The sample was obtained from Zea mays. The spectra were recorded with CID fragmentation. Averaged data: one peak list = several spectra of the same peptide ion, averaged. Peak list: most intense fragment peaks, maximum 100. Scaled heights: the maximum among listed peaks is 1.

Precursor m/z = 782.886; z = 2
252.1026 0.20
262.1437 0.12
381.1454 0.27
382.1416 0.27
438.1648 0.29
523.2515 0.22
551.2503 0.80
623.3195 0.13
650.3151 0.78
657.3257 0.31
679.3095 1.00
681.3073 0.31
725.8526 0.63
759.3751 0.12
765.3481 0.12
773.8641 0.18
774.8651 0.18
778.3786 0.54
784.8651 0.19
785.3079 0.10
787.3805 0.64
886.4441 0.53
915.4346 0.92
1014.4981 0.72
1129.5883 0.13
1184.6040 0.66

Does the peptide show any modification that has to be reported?
Modifications to report: none.

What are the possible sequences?
GGHEGLVHVSQMASR [confident]

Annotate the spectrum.
252.10 = b3, 262.14 = y2, 381.15 = b4, 438.16 = b5, 523.25 = a6, 551.25 = b6, 650.32 = b7, 657.33 = y12++, 679.31 = y6, 725.85 = y13++, 759.38 = a8, 773.86 = p-H2O++, 778.38 = y7, 787.38 = b8, 886.44 = b9, 915.43 = y8, 1014.50 = y9, 1184.60 = y11

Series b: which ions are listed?
b3, b4, b5, b6, b7, b8 and b9.

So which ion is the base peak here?
The peak at m/z 679.3095 is the ion y6, which here means the last 6 residues (SQMASR), charge 1+.

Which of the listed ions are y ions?
y2, y6, y7, y8, y9, y11, y12 and y13.